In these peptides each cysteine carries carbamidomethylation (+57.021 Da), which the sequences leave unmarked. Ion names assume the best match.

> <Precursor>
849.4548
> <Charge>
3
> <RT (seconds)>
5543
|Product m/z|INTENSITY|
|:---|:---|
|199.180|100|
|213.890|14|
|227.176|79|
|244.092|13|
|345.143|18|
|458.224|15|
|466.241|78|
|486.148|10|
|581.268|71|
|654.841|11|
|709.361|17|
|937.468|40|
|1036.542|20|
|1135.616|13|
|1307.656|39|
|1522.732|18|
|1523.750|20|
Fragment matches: y4 466.241; y5 581.268; y6 709.361; y8 937.468; y9 1036.542; y10 1135.616; y12 1307.656; y15 1522.732; b2 227.176; a2 199.180; int. NE 244.092; int. LTNE 458.224
Possible sequences: {"LILTNEVAGLGSAGDVVEVKN[Deamidated]GYAR": "90%"}
Chemical formula: C111H184N30O38; Theoretical neutral mass: 2545.3388 Da; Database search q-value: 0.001; Residues whose order the peaks leave open: L3-L10, G11-A13, G14-D15, E18-V19, G22-R25

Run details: Derived from Microbacterium sp. Recorded for this sample: strain: Viu2A. The proteins underwent trypsin digestion. These spectra were measured on Q Exactive HF.